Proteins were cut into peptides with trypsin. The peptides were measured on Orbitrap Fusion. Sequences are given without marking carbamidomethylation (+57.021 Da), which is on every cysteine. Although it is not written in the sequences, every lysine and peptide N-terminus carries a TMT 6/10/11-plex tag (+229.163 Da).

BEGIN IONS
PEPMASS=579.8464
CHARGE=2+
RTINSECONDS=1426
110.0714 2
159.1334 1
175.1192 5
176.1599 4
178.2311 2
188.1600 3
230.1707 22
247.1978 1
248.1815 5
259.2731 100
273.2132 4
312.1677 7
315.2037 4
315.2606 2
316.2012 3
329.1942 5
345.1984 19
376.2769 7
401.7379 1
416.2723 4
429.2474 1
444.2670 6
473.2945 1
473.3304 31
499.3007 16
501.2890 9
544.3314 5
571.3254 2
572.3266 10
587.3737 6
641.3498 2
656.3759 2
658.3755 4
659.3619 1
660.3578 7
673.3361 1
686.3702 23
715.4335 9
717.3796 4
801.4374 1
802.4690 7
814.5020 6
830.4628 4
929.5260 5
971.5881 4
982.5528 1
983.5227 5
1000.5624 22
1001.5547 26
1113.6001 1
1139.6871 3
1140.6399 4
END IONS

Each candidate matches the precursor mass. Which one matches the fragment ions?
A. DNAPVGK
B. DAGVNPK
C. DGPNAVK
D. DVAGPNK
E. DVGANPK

E
The b and y ion matches total 3 for A, 7 for B, 3 for C, 7 for D and 10 for E.

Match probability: 0.99
Peak identities:
376.2769,y1
473.3304,y2
587.3737,y3
715.4335,y5
814.5020,y6
345.1984,b1
444.2670,b2
501.2890,b3
572.3266,b4
686.3702,b5
416.2723,a2
473.2945,a3
544.3314,a4
658.3755,a5
230.1707,whole tag